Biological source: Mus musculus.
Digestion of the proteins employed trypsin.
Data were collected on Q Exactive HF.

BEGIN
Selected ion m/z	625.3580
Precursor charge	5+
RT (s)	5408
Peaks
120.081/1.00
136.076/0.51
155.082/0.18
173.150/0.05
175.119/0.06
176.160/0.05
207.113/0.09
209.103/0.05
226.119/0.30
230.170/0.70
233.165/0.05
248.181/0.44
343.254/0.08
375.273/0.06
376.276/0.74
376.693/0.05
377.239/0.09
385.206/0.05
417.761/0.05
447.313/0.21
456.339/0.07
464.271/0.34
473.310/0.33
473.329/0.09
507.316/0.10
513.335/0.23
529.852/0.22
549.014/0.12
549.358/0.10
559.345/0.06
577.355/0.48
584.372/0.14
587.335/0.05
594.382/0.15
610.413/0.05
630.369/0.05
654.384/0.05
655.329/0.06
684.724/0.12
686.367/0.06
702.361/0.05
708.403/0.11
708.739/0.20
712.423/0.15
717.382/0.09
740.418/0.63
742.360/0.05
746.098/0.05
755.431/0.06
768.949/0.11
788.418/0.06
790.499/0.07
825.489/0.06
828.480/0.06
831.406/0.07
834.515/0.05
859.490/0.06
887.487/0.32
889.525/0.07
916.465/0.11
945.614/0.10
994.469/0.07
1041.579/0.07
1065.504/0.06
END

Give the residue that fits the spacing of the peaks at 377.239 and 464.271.
The residue mass of serine (S) is 87.032, which matches the gap of 87.032.

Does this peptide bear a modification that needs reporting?
Yes, it carries a TMT 6/10/11-plex tag on the N-terminus, a TMT 6/10/11-plex tag on K11, a TMT 6/10/11-plex tag on K16 and a TMT 6/10/11-plex tag on K18.

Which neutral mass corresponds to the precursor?
Taking the proton mass 1.00728 off the m/z and then multiplying by 5 gives 3121.754 Da.

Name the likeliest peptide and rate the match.
[+229.1629]-FSLYFLAYEDK[+229.1629]NDIPK[+229.1629]DK[+229.1629]
Posterior probability: 99%

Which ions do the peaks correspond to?
mz,ion
120.081,immonium F
136.076,immonium Y
230.170,cleaved tag
376.276,y1
377.239,b1
464.271,b2
473.310,y4++
529.852,y5++
549.014,y8+++
549.358,a3
559.345,b3-H2O
577.355,b3
587.335,internal DK[+229.1629]N
630.369,y10+++
684.724,y11+++
702.361,internal DK[+229.1629]ND
708.403,y12+++
708.739,y12+++ 13C
712.423,a4
740.418,b4
746.098,y13+++
859.490,a5
887.487,b5
945.614,y4

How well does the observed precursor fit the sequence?
Error in ppm: +0.8 (calculated m/z 625.3575).